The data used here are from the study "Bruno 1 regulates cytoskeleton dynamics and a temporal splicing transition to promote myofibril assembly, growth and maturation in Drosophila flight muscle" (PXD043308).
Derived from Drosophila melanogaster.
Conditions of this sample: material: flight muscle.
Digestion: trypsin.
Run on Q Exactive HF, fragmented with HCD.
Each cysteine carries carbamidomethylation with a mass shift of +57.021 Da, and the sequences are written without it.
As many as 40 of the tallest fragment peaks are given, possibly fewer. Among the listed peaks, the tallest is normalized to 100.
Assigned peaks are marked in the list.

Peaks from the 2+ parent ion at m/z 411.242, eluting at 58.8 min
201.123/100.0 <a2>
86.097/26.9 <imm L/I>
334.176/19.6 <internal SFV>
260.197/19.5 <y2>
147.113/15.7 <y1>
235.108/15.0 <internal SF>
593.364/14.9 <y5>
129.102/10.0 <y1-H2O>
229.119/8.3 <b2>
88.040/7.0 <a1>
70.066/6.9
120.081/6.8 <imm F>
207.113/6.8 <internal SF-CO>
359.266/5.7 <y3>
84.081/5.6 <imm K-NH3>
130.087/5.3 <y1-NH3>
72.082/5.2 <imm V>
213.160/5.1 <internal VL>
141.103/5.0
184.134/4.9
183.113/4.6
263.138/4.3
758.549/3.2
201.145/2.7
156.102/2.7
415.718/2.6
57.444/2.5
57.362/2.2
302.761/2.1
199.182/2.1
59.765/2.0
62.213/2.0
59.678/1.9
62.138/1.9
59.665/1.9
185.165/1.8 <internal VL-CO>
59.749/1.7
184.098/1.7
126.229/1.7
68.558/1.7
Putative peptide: DLSFVLK
ID confidence: high
Matched intensity: 82%
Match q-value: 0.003
Neutral mass: 820.469 Da
Order taken from the database: D1-L2, S3-F4